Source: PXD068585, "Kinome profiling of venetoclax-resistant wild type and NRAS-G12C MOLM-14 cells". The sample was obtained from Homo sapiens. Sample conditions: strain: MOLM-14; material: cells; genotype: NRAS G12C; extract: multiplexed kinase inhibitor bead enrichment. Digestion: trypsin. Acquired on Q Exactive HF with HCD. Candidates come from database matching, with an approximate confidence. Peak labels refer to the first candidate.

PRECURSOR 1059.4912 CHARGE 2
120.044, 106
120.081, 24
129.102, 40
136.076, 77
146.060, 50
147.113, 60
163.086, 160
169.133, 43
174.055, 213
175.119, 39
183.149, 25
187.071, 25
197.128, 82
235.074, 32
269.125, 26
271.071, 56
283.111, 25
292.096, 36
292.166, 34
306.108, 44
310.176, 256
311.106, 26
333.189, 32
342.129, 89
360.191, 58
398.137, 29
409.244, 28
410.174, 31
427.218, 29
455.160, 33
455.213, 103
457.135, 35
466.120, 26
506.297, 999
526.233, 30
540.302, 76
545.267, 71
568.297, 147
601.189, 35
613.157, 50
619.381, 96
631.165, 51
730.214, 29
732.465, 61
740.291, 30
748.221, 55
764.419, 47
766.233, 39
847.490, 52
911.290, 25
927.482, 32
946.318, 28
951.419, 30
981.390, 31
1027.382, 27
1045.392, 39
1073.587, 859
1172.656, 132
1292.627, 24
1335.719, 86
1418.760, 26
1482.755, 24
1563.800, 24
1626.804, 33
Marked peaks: {"y1": 147.11, "y2": 310.18, "y3": 409.24, "y4": 506.30, "y5": 619.38, "y6": 732.47, "y7": 847.49, "y9": 1073.59, "y10": 1172.66, "y11": 1335.72, "y12": 1482.76, "y14": 1626.80, "b2": 306.11, "b8": 946.32, "b9": 1045.39, "y1-H2O": 129.10, "y2-H2O": 292.17, "y12-CH4SO": 1418.76, "b9-CH4SO": 981.39, "b9-H2O": 1027.38, "a1": 163.09, "VP-CO internal": 169.13, "GE internal": 187.07, "VP internal": 197.13, "SM(ox) internal": 235.07, "M(ox)Y-CO internal": 283.11, "GSM(ox) internal": 292.10, "M(ox)Y internal": 311.11, "PED internal": 342.13, "YVP internal": 360.19, "SM(ox)Y internal": 398.14, "M(ox)YV internal": 410.17, "GSM(ox)Y internal": 455.16, "PEDL internal": 455.21, "PEDLL internal": 568.30, "Y immonium": 136.08}
Rank 1: W(kyn)DGEGSM(ox)YVPEDLLPVYK
Estimated confidence: 90%
Elemental formula: C96H140N20O32S
Monoisotopic mass: 2116.9663 Da
Intensity explained: 75%
Bond coverage: 13 of 17
Protein: Pyridoxal kinase (PDXK, O00764)
Protein positions: 120-137
Residues whose order the peaks leave open: W1-D2, G3-E4, G5-S6, P10-E11